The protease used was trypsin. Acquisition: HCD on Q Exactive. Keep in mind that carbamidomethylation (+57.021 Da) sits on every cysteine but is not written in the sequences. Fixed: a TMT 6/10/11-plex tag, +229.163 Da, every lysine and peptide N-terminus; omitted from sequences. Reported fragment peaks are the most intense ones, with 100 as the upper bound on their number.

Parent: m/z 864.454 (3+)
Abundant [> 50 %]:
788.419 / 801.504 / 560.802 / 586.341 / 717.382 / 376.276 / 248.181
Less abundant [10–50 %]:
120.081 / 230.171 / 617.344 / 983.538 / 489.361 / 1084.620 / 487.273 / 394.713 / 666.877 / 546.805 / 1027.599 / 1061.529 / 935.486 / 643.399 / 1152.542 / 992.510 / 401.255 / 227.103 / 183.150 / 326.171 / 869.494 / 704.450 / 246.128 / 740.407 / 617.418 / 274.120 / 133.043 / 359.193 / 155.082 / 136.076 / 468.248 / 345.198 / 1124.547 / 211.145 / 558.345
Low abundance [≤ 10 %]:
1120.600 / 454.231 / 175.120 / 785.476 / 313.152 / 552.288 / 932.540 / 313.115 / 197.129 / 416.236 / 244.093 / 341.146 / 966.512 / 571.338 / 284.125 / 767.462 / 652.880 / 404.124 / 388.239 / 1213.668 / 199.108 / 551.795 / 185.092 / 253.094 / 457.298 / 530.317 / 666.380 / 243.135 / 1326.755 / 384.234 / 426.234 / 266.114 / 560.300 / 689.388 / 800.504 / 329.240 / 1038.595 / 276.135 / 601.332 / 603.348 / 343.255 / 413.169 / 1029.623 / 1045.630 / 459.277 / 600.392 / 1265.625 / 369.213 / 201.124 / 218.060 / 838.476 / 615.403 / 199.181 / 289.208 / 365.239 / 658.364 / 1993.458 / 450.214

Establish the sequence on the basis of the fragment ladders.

The precursor m/z of 864.454 at charge 3+ translates to a neutral mass of 2590.340 Da.

y fragments, read from the C-terminus, starting with one water and one proton (19.018):
y1 376.276: +357.258 = K(+229.16)
y2 489.361: +113.085 = L/I
y3 617.418: +128.057 = Q
y4 704.450: +87.032 = S
y5 801.504: +97.054 = P
y7 1027.599: +226.095 = possibly E + P
y8 1084.620: +57.021 = G
y9 1213.668: +129.048 = E
y10 1326.755: +113.087 = L/I
From the end of the y ladder to the whole peptide (MH+): 1264.59 = a stretch that the mass alone does not identify

The b series goes from the N-terminus, and its starting value is a proton (1.007):
b1 345.198: +344.191 = D with the terminal +229.16
b2 416.236: +71.038 = A
b3 487.273: +71.037 = A
b4 586.341: +99.068 = V
b5 717.382: +131.041 = M
b6 788.419: +71.037 = A
b7 935.486: +147.067 = F
b8 992.510: +57.024 = G
b9 1152.542: +160.032 = C(+57.02)
b10 1265.625: +113.083 = L/I

Reading, N- to C-terminus: DAAVMAFGCLLEG[gap 226.095]PSQLK (unresolved stretches are given as masses). Read L as L or I.

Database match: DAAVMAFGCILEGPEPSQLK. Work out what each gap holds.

PE accounts for the 226.095 gap (calc. 226.095).
The whole peptide comes to 2590.354 Da, against 2590.340 measured.

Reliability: highly likely
Peak identities:
376.276,y1
489.361,y2
617.418,y3
704.450,y4
801.504,y5
401.255,y5++
1027.599,y7
1084.620,y8
1213.668,y9
1326.755,y10
345.198,b1
416.236,b2
487.273,b3
586.341,b4
717.382,b5
788.419,b6
935.486,b7
992.510,b8
1152.542,b9
1265.625,b10
600.392,y3-NH3
388.239,a2
459.277,a3
558.345,a4
689.388,a5
1124.547,a9
155.082,int GP
185.092,int PS
199.108,int PE-CO
218.060,int GC
227.103,int PE
243.135,int LE
246.128,int CI-CO
266.114,int EGP-H2O
274.120,int CI
276.135,int AFG
284.125,int EGP
313.152,int PSQ
413.169,int EGPE
426.234,int PSQL
120.081,imm(F)
133.043,imm(C(cam))
230.171,cleaved tag